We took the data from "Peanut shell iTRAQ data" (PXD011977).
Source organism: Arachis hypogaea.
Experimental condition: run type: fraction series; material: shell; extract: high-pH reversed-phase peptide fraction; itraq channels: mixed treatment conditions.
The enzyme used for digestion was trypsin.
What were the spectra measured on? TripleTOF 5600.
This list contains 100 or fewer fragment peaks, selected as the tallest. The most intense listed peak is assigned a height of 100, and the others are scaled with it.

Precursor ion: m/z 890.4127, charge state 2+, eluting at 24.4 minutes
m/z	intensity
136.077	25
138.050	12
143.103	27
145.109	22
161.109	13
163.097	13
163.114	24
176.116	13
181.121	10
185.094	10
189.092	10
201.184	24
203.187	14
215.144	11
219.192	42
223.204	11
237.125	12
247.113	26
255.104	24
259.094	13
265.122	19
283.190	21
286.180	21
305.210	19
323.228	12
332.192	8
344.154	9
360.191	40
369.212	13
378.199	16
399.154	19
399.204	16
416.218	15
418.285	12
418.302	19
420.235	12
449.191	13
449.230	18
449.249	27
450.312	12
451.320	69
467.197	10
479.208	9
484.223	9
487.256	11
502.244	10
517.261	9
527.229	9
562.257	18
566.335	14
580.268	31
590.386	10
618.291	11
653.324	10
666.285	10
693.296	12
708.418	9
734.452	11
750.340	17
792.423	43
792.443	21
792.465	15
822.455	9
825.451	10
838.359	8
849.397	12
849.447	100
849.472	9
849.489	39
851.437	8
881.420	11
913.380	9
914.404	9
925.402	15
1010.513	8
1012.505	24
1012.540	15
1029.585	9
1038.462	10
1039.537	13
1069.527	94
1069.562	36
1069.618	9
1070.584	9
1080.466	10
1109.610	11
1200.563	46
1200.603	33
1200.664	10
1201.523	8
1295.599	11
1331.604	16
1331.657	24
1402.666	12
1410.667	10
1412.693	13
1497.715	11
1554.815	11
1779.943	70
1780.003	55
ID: YTIAMMGYGPEDK[iTRAQ8plex]
ID confidence: high, 99%
Formula: C72[13C]7H122N17[15N]O24S2 | Share of listed intensity explained: 29% | Cleavages seen: 10 of 12 | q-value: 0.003 | Source protein: lactoylglutathione lyase (Ahy_A03g014445, A0A445DY22) | Position in protein: 272-284 | Species: Arachis hypogaea
Fragment assignments: 451.320 is y1 | 566.335 is y2 | 792.443 is y4 | 849.472 is y5 | 1012.540 is y6 | 1069.562 is y7 | 1200.603 is y8 | 1331.604 is y9 | 1402.666 is y10 | 265.122 is b2 | 378.199 is b3 | 449.230 is b4 | 580.268 is b5 | 1497.715 is y11-H2O | 247.113 is b2-H2O | 360.191 is b3-H2O | 562.257 is b5-H2O | 693.296 is b6-H2O | 750.340 is b7-H2O | 913.380 is b8-H2O | 237.125 is a2 | 881.420 is precursor-H2O^2+ | 286.180 is int TIA | 399.154 is int GPED | 136.077 is immonium Y | 305.210 is whole tag